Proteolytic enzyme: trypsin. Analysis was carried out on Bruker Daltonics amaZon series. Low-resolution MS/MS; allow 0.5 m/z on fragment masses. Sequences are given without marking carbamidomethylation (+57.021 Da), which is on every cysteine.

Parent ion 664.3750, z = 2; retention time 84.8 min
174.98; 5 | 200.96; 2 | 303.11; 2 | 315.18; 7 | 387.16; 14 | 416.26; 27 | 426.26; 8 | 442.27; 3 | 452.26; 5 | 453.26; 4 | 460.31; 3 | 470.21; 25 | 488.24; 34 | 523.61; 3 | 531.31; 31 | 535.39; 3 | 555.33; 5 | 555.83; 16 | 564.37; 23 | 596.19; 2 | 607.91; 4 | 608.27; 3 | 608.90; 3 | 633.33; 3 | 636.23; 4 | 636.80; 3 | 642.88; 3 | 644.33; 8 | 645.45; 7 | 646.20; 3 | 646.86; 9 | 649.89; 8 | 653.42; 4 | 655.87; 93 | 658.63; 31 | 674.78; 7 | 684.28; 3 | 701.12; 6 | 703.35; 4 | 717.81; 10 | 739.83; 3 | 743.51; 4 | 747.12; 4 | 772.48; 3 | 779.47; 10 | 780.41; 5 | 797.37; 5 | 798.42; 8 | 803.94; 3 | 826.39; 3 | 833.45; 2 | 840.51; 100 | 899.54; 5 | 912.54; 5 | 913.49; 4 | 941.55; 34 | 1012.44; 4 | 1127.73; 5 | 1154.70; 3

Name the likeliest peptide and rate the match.
* LSGETPVLDIQR (confidence 99%)

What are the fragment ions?
174.98 (y1+), 303.11 (y2+), 387.16 (b4+), 416.26 (y3+), 460.31 (a5+), 470.21 (b5-H2O+), 488.24 (b5+), 531.31 (y4+), 564.37 (y10++), 607.91 (y11++), 644.33 (y5+), 684.28 (b7+), 743.51 (y6+), 779.47 (b8-H2O+), 780.41 (b8-H2O+ iso1), 797.37 (b8+), 840.51 (y7+), 912.54 (b9+), 941.55 (y8+), 1127.73 (y10+)

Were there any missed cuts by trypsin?
No.